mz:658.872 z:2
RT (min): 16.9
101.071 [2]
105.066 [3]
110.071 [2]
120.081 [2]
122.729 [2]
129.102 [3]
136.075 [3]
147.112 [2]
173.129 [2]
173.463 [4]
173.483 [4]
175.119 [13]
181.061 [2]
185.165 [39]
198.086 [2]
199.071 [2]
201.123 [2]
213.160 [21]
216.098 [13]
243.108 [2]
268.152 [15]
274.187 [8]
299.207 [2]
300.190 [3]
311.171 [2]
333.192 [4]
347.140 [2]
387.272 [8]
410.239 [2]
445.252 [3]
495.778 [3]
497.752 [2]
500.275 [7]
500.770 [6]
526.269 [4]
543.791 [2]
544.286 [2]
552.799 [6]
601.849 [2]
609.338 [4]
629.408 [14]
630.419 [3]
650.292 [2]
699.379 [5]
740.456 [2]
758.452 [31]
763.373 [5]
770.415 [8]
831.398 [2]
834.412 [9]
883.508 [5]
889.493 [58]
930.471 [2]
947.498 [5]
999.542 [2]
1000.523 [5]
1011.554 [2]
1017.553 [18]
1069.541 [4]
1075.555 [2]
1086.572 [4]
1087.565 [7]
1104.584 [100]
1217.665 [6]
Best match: VLSQMEK[+114.0429]IVR [confident, 99%]
Modifications: a diglycine remnant of ubiquitin on K7
Chemical formula: C56H101N17O17S
Monoisotopic mass: 1315.7282 Da
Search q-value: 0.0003
From protein: Aspartate aminotransferase, cytoplasmic (Got1, P05201)
Species: Mus musculus
What each peak is:
- y8, 1104.58
- y6, 889.49
- a2, 185.17
- y5, 758.45
- b2, 213.16
- y7, 1017.55
- y4, 629.41
- int. SQ, 216.10
- y1, 175.12
- y2, 274.19
- y3, 387.27
- y7-18^2+, 500.28
- y8-17, 1087.57
- y9, 1217.67
- y8^2+, 552.80
- y7-17^2+, 500.77
- y7-17, 1000.52
- y8-18, 1086.57
- y9^2+, 609.34
- b3, 300.19
- y6^2+, 445.25
- int. LS, 201.12
- b7, 930.47
- Imm-Q, 101.07
- y7-18, 999.54
- int. SQ-18, 198.09
- int. SQM, 347.14
- int. LS-28, 173.13
- y8-18^2+, 543.79
- y8-17^2+, 544.29
- b4-18, 410.24

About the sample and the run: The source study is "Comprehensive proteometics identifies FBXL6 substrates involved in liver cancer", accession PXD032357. organism=Mus musculus. Experimental condition: material: liver tissue; health: normal tissue. The enzyme used for digestion was trypsin. Mass spectrometer: Orbitrap Fusion. Fragmentation method: HCD.